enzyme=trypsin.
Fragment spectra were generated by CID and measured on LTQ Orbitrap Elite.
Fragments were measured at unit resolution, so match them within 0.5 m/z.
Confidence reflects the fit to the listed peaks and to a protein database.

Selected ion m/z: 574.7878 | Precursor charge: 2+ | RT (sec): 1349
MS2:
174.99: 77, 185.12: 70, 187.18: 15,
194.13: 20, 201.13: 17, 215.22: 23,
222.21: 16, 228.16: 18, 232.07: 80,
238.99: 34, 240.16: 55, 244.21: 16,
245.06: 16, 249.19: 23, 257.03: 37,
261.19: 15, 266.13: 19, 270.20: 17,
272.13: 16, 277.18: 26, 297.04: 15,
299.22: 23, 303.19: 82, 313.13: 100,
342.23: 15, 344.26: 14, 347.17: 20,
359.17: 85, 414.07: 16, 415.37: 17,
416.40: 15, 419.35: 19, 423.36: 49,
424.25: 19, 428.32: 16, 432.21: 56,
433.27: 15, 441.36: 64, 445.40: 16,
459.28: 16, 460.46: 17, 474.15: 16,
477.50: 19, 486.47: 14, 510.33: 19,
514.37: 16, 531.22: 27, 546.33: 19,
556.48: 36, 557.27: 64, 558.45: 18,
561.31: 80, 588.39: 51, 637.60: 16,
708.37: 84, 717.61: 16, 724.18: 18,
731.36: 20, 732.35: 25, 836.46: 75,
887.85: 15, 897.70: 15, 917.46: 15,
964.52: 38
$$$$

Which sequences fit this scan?
* AIQQFEEAGR: 99%

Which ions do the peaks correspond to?
b3 313.13
y6 708.37
y3 303.19
y5 561.31
y2 232.07
y7 836.46
b2 185.12
b4 441.36
y4 432.21
b5 588.39
b4-H2O 423.36
y8 964.52
b8 917.46
y4 iso1 433.27

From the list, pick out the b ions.
b2, b3, b4, b5 and b8.

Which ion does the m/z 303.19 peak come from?
m/z: 303.19 | Ion: y3 | Description: the last 3 residues (AGR), charge 1+

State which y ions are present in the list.
y2, y3, y4, y5, y6, y7 and y8.

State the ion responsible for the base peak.
That peak, m/z 313.13, is b3: the first 3 residues (AIQ), charge 1+.